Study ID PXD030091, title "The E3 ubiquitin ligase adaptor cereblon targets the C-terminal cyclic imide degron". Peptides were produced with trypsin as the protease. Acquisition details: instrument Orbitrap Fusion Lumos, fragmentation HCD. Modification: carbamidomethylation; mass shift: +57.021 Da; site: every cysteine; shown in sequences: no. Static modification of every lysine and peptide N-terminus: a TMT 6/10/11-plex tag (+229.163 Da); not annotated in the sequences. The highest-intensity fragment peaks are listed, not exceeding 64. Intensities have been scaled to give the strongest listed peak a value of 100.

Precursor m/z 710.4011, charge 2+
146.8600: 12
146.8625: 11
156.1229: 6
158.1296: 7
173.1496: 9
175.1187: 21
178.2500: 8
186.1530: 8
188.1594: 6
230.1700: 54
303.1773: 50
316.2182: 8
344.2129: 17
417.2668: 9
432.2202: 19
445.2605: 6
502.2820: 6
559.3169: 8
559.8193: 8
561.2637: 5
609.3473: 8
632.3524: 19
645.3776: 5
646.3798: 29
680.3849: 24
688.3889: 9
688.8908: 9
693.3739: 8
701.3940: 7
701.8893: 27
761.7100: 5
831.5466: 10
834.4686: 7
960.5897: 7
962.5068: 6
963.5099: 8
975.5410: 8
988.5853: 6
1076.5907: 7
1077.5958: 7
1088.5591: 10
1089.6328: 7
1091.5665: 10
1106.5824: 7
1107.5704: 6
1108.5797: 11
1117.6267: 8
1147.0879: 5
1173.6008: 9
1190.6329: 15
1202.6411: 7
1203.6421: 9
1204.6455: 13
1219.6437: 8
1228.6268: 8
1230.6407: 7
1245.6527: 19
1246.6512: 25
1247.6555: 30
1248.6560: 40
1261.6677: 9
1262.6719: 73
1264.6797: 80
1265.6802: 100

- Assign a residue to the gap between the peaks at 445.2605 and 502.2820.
  Observed 57.0215, residue mass 57.0215, matched to glycine (G).

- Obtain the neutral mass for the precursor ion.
  Take the m/z, subtract 1.00728, multiply what remains by 2, and you get 1418.788 Da.

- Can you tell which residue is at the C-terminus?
  Arginine (R)

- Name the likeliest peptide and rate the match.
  {"NTGKEEQR": "firm"}

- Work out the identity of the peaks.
  175.1187 is y1 +R; 303.1773 is y2 +Q; 432.2202 is y3 +E; 561.2637 is y4 +E; 975.5410 is y6 +GK; 1076.5907 is y7 +T; 344.2129 is b1 +N; 445.2605 is b2 +T; 502.2820 is b3 +G; 988.5853 is b5 +KE; 1117.6267 is b6 +E; 559.3169 is b6(2+); 316.2182 is a1; 417.2668 is a2; 960.5897 is a5; 1089.6328 is a6; 701.3940 is precursor-18(2+); 701.8893 is precursor-17(2+); 645.3776 is int TGKE; 230.1700 is whole tag; 559.8193 is b6(2+) M+1; 1077.5958 is y7 M+1

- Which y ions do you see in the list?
  y1, y2, y3, y4, y6 and y7.

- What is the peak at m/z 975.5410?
  m/z 975.5410 is labelled y6, which refers to the last 6 residues (GKEEQR), charge 1+.

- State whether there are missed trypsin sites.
  Yes, 1; the enzyme did not cut after K4.

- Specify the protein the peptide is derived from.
  Ribonucleoside-diphosphate reductase large subunit (RRM1, P23921, Homo sapiens), residues 317 to 324; number of other genes with the same peptide: 1.